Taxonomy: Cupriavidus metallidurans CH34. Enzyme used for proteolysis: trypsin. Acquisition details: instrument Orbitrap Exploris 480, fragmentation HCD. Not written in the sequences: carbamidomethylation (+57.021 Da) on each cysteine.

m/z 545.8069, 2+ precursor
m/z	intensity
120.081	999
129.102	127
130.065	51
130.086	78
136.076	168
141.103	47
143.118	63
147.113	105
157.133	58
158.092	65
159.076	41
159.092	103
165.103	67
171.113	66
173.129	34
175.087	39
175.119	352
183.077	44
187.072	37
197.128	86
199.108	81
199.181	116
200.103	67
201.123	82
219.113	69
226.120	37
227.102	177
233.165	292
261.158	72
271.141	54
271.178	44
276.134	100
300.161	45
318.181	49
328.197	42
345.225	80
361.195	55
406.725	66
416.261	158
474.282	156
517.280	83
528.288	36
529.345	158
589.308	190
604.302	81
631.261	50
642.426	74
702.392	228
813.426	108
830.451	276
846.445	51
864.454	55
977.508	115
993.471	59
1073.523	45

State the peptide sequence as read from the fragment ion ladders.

Converting the precursor at m/z 545.8069 (2+) to neutral mass gives 1089.599 Da.

y fragments, read from the C-terminus, starting with one water and one proton (19.018):
y1 175.119: +156.101 = R
y2 361.195: +186.076 = W
y3 474.282: +113.087 = L/I
y4 589.308: +115.026 = D
y5 702.392: +113.084 = L/I
y6 830.451: +128.059 = Q
y7 977.508: +147.057 = F
Beyond the last y ion, up to the whole peptide (MH+): 113.10 = L/I

Sequence matched: LFQIDLWR (theoretical mass 1089.597 Da). Caveat: nothing in these steps tells L from I.

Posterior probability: 0.99
Peak labels: 175.12 y1; 361.20 y2; 474.28 y3; 589.31 y4; 702.39 y5; 830.45 y6; 977.51 y7; 261.16 b2; 158.09 y1-NH3; 813.43 y6-NH3; 406.73 y6-H2O++; 233.17 a2; 276.13 int. FQ; 120.08 F immonium; 159.09 W immonium